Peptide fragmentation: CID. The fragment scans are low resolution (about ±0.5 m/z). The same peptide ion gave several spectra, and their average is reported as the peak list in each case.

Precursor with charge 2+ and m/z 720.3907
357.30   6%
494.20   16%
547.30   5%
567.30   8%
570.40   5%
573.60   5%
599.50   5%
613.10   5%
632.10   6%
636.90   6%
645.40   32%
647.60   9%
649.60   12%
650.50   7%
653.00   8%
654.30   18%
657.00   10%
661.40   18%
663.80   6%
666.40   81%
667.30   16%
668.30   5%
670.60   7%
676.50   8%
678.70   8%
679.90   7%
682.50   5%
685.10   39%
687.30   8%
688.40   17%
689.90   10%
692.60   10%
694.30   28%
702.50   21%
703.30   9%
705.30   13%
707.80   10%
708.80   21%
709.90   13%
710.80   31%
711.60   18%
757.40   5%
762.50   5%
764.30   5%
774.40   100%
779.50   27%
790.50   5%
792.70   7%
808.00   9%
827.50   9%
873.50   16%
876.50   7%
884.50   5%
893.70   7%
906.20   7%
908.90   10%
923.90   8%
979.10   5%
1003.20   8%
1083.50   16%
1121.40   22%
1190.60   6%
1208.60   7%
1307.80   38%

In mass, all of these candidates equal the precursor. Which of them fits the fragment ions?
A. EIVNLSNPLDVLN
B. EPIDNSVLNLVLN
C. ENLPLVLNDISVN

ENLPLVLNDISVN, candidate C. Looking at matched b and y ions, we get 3 for A, 2 for B and 13 for C.

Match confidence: 0.99
Assignments:
357.30 b(3)
547.30 y(5)
567.30 b(5)
661.40 y(6)
666.40 b(6)
667.30 b(6) M+1
757.40 y(7)-NH3
762.50 b(7)-NH3
774.40 y(7)
779.50 b(7)
873.50 y(8)
876.50 b(8)-NH3
1083.50 y(10)
1190.60 b(11)-H2O
1208.60 b(11)
1307.80 b(12)